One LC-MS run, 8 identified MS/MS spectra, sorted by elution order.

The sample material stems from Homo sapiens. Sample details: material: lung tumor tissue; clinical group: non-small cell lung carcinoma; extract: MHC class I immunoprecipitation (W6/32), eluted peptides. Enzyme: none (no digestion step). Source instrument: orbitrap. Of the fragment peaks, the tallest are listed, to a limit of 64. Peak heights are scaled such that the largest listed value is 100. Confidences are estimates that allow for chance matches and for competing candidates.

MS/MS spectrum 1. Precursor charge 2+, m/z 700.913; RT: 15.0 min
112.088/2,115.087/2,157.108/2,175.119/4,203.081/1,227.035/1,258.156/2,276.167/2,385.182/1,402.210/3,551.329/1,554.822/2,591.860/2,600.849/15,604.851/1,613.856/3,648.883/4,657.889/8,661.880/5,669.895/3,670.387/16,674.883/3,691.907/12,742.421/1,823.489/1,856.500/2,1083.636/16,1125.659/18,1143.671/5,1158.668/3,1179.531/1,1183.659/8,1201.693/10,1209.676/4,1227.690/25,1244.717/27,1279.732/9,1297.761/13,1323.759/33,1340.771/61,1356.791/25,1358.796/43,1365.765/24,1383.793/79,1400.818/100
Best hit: SSARVGLARARTR
Posterior probability: 90%
PTMs: none
Monoisotopic mass: 1399.8120 Da
Intensity explained: 27%
Bonds covered: 4 of 12
Interpreted peaks: 1400.818 = prec, 1125.659 = b11, 691.907 = prec-18^2+, 1209.676 = b12-17, 648.883 = y12-17^2+, 175.119 = y1, 613.856 = b12^2+, 402.210 = b4, 157.108 = y1-18, 276.167 = y2, 258.156 = y2-18, 554.822 = b11-17^2+, 112.088 = Imm-R-17, 385.182 = b4-17, 604.851 = b12-18^2+, 742.421 = b8

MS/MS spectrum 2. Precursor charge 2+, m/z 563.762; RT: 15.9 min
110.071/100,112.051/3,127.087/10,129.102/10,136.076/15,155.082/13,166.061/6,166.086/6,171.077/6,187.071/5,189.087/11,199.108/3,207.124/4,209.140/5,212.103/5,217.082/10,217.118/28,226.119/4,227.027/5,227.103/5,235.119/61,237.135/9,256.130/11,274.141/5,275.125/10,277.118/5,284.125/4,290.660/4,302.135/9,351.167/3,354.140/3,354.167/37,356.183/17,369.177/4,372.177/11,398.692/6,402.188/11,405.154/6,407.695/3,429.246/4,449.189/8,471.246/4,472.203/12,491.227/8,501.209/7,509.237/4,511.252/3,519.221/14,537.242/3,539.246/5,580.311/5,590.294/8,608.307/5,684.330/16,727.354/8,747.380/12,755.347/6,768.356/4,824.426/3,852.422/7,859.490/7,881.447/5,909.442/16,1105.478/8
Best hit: HPHHVHSEF
Posterior probability: 99%
PTMs: none
Monoisotopic mass: 1125.5104 Da
Intensity explained: 53%
Bonds covered: 5 of 8
Interpreted peaks: 110.071 = Imm-H, 235.119 = b2, 354.167 = b3-18, 519.221 = y4, 372.177 = b3, 189.087 = SE-28 internal, 275.125 = HH internal, 217.082 = SE internal, 237.135 = HV internal, 590.294 = b5-18, 727.354 = b6-18, 491.227 = b4-18, 501.209 = y4-18, 755.347 = y6, 166.086 = y1, 580.311 = a5, 608.307 = b5, 209.140 = HV-28 internal, 277.118 = y2-18, 471.246 = PHHV internal, 207.124 = a2, 509.237 = b4, 369.177 = y6-18^2+, 407.695 = b7-18^2+, 511.252 = HHVH internal, 354.140 = HSE internal

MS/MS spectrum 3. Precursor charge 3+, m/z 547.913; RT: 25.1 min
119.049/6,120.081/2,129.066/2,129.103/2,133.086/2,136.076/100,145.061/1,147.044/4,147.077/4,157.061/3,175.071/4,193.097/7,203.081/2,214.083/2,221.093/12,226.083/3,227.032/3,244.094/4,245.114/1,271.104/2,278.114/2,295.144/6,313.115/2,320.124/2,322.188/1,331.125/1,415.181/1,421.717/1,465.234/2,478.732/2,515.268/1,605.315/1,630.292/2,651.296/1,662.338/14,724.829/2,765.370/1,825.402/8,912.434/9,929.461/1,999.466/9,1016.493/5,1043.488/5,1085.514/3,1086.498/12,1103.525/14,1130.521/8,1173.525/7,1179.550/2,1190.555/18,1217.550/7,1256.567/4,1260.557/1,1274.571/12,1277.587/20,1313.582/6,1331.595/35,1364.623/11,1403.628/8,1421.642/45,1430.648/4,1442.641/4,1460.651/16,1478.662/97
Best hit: YGGSSSSSSYGSGRRF
Posterior probability: 99%
PTMs: none
Monoisotopic mass: 1640.7179 Da
Intensity explained: 76%
Bonds covered: 10 of 15
Interpreted peaks: 136.076 = Imm-Y, 1478.662 = y15, 1421.642 = y14, 1277.587 = y12, 1190.555 = y11, 1460.651 = y15-18, 1103.525 = y10, 662.338 = y6-17, 1086.498 = y10-17, 221.093 = b2, 1364.623 = y13, 999.466 = y9-17, 912.434 = y8-17, 825.402 = y7-17, 1403.628 = y14-18, 1173.525 = y11-17, 193.097 = a2, 1016.493 = y9, 147.077 = SS-28 internal, 175.071 = SS internal, 157.061 = SS-18 internal, 1085.514 = y10-18, 278.114 = b3, 203.081 = b2-18, 465.234 = y8^2+, 630.292 = y12-18^2+, 120.081 = Imm-F, 929.461 = y8, 145.061 = GS internal, 605.315 = y5-17, 1260.557 = y12-17, 421.717 = y7^2+, 322.188 = y2

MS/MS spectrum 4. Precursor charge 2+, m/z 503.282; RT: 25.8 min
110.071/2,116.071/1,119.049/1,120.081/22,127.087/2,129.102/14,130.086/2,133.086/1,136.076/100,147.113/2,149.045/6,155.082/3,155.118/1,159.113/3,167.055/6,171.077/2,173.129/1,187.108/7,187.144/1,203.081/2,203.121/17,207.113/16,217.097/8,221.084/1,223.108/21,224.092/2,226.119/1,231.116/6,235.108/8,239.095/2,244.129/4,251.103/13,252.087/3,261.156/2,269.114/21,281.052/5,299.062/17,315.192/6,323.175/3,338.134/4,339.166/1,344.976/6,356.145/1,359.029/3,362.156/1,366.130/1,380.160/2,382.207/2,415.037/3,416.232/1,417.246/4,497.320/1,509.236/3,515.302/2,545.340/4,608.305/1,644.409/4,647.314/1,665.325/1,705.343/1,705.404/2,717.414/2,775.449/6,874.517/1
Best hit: MVMVKGVNK
Posterior probability: 90%
PTMs: none
Monoisotopic mass: 1004.5511 Da
Intensity explained: 17%
Bonds covered: 7 of 8
Interpreted peaks: 203.121 = a2, 129.102 = y1-18, 775.449 = y7, 231.116 = b2, 545.340 = y5, 244.129 = y2-17, 417.246 = y4, 644.409 = y6, 147.113 = y1, 261.156 = y2, 130.086 = y1-17, 362.156 = b3, 874.517 = y8

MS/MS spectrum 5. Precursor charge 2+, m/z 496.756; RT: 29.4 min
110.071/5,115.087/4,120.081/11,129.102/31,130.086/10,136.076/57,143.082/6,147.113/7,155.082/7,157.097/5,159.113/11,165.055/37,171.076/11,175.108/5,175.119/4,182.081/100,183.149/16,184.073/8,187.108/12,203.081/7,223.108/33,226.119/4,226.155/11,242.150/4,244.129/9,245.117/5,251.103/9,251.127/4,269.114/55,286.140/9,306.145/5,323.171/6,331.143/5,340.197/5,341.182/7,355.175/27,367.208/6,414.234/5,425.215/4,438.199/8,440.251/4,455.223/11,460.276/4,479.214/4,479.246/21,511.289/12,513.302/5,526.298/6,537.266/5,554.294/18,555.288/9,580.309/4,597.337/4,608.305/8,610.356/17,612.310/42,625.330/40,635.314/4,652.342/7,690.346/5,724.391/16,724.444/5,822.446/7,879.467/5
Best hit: NPKDVAVSY
Posterior probability: 99%
PTMs: none
Monoisotopic mass: 991.4975 Da
Intensity explained: 53%
Bonds covered: 6 of 8
Interpreted peaks: 182.081 = y1, 136.076 = Imm-Y, 269.114 = y2, 625.330 = b6, 554.294 = b5, 610.356 = PKDVAV internal, 724.391 = b7, 511.289 = PKDVA internal, 187.108 = VS internal, 226.155 = PK internal, 159.113 = VS-28 internal, 455.223 = b4, 286.140 = DVA internal, 244.129 = KD internal, 251.103 = y2-18, 608.305 = b6-17, 438.199 = b4-17, 341.182 = PKD internal, 323.171 = b3-17, 526.298 = a5, 414.234 = KDVA internal, 537.266 = b5-17, 340.197 = b3, 597.337 = a6, 440.251 = PKDV internal

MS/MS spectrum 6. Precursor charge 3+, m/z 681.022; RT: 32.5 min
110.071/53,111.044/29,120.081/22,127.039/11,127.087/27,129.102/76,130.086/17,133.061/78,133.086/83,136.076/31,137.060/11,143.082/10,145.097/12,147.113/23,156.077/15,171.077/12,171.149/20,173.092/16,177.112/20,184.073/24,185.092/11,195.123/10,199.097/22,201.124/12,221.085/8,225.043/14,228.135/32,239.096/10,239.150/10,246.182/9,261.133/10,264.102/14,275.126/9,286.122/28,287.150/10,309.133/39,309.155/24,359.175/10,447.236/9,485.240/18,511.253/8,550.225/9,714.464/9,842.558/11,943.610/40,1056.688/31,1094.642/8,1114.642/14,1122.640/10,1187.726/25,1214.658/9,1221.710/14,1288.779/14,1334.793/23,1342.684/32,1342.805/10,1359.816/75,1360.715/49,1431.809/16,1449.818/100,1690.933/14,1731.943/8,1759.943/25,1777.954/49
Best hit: GPGEQQKRKIVLDPSGSMN
Posterior probability: 90%
PTMs: none
Monoisotopic mass: 2040.0422 Da
Intensity explained: 25%
Bonds covered: 7 of 18
Interpreted peaks: 1449.818 = b13, 133.061 = y1, 1777.954 = b17, 127.087 = a2, 1759.943 = b17-18, 1334.793 = b12, 1431.809 = b13-18, 1221.710 = b11, 264.102 = y2, 1690.933 = b16, 1122.640 = b10, 1094.642 = a10

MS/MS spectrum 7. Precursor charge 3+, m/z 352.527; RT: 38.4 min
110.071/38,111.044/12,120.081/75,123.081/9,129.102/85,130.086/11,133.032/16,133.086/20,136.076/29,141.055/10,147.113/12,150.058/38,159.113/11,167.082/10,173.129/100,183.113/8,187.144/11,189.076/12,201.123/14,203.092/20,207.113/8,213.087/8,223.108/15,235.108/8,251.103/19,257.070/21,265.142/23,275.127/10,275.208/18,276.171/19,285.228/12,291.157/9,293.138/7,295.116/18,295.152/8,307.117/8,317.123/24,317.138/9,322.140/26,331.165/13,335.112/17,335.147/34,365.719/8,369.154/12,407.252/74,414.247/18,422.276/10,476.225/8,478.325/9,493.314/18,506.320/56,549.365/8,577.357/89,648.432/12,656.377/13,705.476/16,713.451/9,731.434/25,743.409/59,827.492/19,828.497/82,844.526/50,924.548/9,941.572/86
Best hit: RIHVAVTEM
Posterior probability: 95%
PTMs: none
Monoisotopic mass: 1054.5593 Da
Intensity explained: 20%
Bonds covered: 4 of 8
Interpreted peaks: 577.357 = b5, 407.252 = b3, 506.320 = b4, 110.071 = Imm-H, 150.058 = y1, 478.325 = a4, 549.365 = a5

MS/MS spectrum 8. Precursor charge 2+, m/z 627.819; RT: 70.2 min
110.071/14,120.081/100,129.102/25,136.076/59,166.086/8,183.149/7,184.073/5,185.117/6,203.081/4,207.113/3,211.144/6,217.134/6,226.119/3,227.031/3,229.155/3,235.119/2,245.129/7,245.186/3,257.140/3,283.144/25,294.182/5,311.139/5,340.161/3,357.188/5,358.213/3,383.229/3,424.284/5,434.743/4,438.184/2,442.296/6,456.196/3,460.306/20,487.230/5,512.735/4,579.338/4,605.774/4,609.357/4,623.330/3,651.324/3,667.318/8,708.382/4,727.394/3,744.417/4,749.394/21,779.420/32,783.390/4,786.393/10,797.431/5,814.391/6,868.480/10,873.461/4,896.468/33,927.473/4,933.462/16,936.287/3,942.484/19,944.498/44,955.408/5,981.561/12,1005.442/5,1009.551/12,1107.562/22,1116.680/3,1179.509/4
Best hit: FYAERFFKF
Posterior probability: 99%
PTMs: none
Monoisotopic mass: 1253.6233 Da
Intensity explained: 47%
Bonds covered: 8 of 8
Interpreted peaks: 120.081 = Imm-F, 136.076 = Imm-Y, 944.498 = y7, 283.144 = a2, 1107.562 = y8, 786.393 = a6, 667.318 = b5, 166.086 = y1, 814.391 = b6, 311.139 = b2, 294.182 = y2, 357.188 = AER internal, 873.461 = y6, 744.417 = y5, 579.338 = RFFK internal, 927.473 = y7-17, 727.394 = y5-17